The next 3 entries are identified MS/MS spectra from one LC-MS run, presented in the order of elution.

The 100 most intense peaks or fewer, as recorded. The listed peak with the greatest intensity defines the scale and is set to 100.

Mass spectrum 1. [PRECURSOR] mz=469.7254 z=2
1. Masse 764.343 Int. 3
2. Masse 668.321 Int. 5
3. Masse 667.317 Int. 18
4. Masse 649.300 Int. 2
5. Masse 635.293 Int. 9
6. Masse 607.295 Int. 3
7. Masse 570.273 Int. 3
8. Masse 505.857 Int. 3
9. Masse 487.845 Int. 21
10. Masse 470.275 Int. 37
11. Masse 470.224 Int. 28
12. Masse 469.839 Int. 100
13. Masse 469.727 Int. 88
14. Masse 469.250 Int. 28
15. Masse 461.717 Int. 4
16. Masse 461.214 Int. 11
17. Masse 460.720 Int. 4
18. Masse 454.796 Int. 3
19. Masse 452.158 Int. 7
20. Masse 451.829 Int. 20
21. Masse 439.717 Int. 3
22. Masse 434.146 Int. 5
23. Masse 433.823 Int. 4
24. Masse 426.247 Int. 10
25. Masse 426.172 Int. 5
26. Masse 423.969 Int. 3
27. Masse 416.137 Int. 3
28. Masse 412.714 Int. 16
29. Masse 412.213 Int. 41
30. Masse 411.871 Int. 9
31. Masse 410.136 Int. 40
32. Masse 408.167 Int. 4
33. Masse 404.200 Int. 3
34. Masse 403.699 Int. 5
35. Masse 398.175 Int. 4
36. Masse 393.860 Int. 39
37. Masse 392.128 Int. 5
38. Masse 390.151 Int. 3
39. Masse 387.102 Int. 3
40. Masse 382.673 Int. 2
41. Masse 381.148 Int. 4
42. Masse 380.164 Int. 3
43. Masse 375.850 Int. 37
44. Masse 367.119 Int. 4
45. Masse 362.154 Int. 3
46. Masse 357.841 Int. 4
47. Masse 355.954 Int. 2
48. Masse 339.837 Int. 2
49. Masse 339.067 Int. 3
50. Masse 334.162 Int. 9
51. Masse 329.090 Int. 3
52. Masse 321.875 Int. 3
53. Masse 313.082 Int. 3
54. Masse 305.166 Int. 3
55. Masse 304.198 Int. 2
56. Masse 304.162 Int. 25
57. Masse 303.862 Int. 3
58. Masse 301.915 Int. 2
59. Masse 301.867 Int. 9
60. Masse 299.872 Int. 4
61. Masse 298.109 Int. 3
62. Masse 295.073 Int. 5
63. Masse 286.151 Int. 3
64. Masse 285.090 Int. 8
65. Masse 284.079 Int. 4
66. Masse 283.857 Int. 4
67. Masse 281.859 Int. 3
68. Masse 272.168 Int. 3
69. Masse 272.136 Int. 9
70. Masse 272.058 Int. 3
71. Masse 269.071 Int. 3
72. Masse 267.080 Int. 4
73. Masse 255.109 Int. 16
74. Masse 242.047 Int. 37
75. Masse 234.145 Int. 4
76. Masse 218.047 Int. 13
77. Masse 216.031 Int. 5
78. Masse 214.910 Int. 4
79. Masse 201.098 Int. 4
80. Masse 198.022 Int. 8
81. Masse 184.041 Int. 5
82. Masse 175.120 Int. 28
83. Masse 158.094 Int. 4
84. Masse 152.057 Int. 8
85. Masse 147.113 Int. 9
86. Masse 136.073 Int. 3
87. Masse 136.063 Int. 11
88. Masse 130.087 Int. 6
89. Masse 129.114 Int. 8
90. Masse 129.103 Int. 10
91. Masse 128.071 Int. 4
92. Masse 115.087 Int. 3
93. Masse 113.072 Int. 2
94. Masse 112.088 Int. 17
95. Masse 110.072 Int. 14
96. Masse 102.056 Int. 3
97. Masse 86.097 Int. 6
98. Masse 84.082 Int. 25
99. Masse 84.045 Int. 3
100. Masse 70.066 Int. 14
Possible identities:
  DRPHEER - firm
Molecular formula: C37H59N15O14
Source protein: Core-binding factor subunit beta (CBFB, Q13951)
Peak annotations:
- 175.120: y1
- 304.162: y2
- 570.273: y4
- 667.317: y5
- 334.162: y5++
- 412.213: y6++
- 272.136: b2
- 635.293: b5
- 764.343: b6
- 382.673: b6++
- 158.094: y1-NH3
- 286.151: y2-H2O
- 649.300: y5-H2O
- 403.699: y6-NH3++
- 255.109: b2-NH3
- 607.295: a5
- 460.720: prec-H2O++
- 461.214: prec-NH3++
- 469.727: prec++
- 70.066: immonium P
- 84.045: immonium E-H2O
- 102.056: immonium E
- 110.072: immonium H
- 112.088: immonium R-NH3
- 129.114: immonium R
- 305.166: y2 13C
- 404.200: y6-NH3++ 13C
- 412.714: y6++ 13C
- 461.717: prec-NH3++ 13C
- 668.321: y5 13C

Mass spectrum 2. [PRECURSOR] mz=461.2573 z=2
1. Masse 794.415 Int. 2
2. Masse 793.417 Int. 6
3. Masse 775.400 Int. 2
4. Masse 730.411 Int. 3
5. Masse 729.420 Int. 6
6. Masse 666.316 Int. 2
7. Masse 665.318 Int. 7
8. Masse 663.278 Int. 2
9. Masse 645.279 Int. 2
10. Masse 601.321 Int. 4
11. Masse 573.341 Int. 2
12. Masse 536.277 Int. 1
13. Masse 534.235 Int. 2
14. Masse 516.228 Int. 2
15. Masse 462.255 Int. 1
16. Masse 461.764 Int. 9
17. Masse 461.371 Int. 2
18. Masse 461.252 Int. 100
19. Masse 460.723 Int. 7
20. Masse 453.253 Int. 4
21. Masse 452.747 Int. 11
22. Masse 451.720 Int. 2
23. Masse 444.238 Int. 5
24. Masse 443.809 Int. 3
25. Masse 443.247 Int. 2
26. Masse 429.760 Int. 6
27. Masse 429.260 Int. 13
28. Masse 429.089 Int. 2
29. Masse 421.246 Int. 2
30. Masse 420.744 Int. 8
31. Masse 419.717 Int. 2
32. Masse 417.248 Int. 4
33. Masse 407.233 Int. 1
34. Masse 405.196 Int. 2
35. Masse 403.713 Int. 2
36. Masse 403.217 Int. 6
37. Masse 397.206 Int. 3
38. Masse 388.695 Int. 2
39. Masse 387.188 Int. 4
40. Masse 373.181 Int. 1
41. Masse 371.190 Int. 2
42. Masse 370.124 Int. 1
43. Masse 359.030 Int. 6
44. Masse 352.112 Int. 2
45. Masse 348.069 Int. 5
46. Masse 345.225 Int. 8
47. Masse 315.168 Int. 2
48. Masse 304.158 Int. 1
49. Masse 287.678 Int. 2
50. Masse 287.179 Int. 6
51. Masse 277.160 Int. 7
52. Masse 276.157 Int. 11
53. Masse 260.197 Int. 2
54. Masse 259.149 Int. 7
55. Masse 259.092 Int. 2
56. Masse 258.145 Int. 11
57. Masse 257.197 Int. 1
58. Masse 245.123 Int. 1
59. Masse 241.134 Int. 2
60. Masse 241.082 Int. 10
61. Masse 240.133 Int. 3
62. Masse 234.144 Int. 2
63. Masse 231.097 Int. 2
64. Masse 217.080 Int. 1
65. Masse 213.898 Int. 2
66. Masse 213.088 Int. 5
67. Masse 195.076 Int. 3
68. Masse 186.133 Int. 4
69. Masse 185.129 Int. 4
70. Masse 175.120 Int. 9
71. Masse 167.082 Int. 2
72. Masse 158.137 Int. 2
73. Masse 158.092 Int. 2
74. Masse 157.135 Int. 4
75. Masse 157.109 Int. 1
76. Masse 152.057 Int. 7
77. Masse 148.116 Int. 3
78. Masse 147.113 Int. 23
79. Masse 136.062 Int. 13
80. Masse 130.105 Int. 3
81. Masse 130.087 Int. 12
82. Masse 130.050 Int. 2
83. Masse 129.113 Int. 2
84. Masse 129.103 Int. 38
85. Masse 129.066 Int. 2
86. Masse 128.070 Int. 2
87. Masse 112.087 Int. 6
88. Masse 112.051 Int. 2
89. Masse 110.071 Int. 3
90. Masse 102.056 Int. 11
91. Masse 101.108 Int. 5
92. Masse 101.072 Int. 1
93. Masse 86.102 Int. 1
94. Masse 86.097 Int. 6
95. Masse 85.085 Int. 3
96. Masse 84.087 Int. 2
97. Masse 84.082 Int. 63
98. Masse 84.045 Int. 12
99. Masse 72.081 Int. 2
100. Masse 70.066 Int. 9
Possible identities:
  KKEEM(+15.99)LK - good
Molecular formula: C39H72N10O13S
Source protein: Protein DEK (DEK, P35659)
Peak annotations:
- 147.113: y1
- 260.197: y2
- 407.233: y3
- 536.277: y4
- 665.318: y5
- 793.417: y6
- 397.206: y6++
- 257.197: b2
- 258.145: b4++
- 775.400: b6
- 129.103: y1-H2O
- 130.087: y1-NH3
- 601.321: y5-CH4SO
- 729.420: y6-CH4SO
- 388.695: y6-NH3++
- 101.108: a1
- 429.260: prec-CH4SO++
- 452.747: prec-NH3++
- 387.188: internal-KEE
- 84.045: immonium E-H2O
- 84.082: immonium K-NH3
- 86.097: immonium L/I
- 102.056: immonium E
- 85.085: immonium K-NH3 13C
- 148.116: y1 13C
- 429.760: prec-CH4SO++ 13C
- 453.253: prec-NH3++ 13C
- 666.316: y5 13C
- 794.415: y6 13C

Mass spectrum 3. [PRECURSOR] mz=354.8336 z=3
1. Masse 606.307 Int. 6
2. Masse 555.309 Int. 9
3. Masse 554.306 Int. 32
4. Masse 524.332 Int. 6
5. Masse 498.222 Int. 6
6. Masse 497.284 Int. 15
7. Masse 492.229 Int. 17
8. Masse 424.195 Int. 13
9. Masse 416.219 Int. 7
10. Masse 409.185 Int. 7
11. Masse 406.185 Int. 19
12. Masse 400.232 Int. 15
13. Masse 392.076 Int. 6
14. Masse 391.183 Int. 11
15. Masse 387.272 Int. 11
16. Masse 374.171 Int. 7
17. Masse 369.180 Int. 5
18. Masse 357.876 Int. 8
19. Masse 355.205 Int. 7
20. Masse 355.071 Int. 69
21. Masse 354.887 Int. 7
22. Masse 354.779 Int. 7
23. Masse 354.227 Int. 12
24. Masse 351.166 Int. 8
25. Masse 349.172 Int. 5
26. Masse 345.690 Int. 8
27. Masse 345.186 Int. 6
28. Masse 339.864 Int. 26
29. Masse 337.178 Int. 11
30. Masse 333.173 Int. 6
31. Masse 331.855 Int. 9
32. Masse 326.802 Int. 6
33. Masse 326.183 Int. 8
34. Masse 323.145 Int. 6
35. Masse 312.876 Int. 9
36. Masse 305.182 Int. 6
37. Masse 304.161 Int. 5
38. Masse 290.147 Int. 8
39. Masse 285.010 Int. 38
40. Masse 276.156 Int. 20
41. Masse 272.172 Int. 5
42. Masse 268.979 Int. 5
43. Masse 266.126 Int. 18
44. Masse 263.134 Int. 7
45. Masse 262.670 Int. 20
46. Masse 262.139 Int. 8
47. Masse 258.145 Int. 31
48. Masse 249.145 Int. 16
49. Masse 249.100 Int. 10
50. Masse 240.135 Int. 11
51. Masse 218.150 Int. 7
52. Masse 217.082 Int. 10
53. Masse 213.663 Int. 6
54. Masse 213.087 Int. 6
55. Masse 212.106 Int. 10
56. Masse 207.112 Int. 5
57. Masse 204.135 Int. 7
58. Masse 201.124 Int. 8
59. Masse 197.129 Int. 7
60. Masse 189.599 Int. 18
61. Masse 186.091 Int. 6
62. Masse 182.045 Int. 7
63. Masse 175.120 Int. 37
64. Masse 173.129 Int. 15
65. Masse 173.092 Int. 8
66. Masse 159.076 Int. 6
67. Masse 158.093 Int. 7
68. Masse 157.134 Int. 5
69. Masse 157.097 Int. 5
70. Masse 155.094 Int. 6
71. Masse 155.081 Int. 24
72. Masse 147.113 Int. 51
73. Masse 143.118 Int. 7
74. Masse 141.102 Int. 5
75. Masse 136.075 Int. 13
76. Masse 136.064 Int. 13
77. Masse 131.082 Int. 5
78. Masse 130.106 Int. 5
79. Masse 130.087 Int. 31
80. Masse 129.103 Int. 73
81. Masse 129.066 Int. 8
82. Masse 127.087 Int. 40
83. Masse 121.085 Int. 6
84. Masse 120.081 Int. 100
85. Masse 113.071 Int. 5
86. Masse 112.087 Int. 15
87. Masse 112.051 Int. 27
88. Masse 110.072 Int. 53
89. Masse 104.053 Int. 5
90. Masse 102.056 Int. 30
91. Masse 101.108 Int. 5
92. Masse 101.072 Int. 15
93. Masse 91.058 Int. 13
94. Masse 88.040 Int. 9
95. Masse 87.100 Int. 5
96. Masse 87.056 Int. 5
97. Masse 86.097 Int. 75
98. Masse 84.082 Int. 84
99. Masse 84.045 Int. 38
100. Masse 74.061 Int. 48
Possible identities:
  HQGTFTDEK - firm
Molecular formula: C45H67N13O17
Source protein: SWI/SNF complex subunit SMARCC1 (SMARCC1, Q92922)
Peak annotations:
- 147.113: y1
- 74.061: y1++
- 276.156: y2
- 391.183: y3
- 492.229: y4
- 266.126: b2
- 323.145: b3
- 424.195: b4
- 129.103: y1-H2O
- 130.087: y1-NH3
- 258.145: y2-H2O
- 249.100: b2-NH3
- 406.185: b4-H2O
- 84.045: immonium E-H2O
- 84.082: immonium K-NH3
- 88.040: immonium D
- 101.072: immonium Q
- 101.108: immonium K
- 102.056: immonium E
- 110.072: immonium H
- 120.081: immonium F
- 121.085: immonium F 13C
- 130.106: y1-H2O 13C

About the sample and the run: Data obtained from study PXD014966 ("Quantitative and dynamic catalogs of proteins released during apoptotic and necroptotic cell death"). Origin (species): Homo sapiens. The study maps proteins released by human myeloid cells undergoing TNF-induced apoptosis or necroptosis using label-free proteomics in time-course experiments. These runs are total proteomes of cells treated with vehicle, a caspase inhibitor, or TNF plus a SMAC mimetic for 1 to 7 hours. Digestion protease: trypsin. MS2 fragmentation method: HCD.